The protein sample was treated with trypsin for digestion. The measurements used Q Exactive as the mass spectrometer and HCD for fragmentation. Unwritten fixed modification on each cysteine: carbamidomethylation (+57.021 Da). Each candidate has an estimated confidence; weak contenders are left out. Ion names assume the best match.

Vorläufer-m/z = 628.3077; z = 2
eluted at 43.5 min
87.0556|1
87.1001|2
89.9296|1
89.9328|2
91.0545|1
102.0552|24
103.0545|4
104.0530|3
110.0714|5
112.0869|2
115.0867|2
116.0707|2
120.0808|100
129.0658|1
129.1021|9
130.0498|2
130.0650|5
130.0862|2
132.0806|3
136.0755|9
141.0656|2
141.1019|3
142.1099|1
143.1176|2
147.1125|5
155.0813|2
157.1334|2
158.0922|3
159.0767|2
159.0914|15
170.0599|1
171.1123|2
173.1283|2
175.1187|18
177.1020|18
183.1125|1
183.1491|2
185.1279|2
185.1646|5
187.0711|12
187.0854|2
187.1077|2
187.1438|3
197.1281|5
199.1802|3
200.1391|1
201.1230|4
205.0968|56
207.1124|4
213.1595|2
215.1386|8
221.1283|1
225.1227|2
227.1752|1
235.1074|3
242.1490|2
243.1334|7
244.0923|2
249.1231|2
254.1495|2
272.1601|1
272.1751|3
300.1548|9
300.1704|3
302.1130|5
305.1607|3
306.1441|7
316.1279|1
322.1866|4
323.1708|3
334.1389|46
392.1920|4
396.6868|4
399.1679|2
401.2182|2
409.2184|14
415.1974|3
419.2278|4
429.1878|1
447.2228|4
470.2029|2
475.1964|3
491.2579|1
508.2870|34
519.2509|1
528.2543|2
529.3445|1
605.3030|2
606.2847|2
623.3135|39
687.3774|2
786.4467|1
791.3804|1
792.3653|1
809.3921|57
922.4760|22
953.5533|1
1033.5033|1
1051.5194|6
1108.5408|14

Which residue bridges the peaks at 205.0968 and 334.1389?
The match is glutamate (E): gap 129.0421, residue mass 129.0426.

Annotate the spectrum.
- 102.0552: imm(E)
- 112.0869: imm(R-NH3)
- 120.0808: imm(F)
- 158.0922: y1-NH3
- 159.0767: int. GE-CO
- 159.0914: imm(W)
- 175.1187: y1
- 177.1020: a2
- 187.0711: int. GE
- 187.0854: b2-H2O
- 187.1077: int. VS
- 205.0968: b2
- 207.1124: int. SF-CO
- 215.1386: int. EL-CO
- 225.1227: int. EL-H2O
- 235.1074: int. SF
- 243.1334: int. EL
- 272.1751: int. LW-CO
- 300.1548: int. GEL
- 300.1704: int. LW
- 302.1130: int. WD
- 305.1607: y2-NH3
- 306.1441: a3
- 316.1279: b3-H2O
- 322.1866: y2
- 334.1389: b3
- 392.1920: y3-NH3
- 396.6868: y6-NH3²⁺
- 409.2184: y3
- 415.1974: int. LWD
- 419.2278: a4
- 447.2228: b4
- 491.2579: y4-NH3
- 508.2870: y4
- 605.3030: y5-H2O
- 606.2847: y5-NH3
- 623.3135: y5
- 791.3804: y6-H2O
- 792.3653: y6-NH3
- 809.3921: y6
- 922.4760: y7
- 1033.5033: y8-H2O
- 1051.5194: y8
- 1108.5408: y9

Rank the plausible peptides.
#1 FGELWDVSFR | 99%

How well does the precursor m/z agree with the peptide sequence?
The calculated m/z comes out at 628.3089, for an error of -2.0 ppm.

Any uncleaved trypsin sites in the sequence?
Missed cleavages: none.

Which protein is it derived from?
Acetyl-CoA acetyltransferase (MTH_793, O26884, Methanothermobacter thermautotrophicus), residues 14 to 23.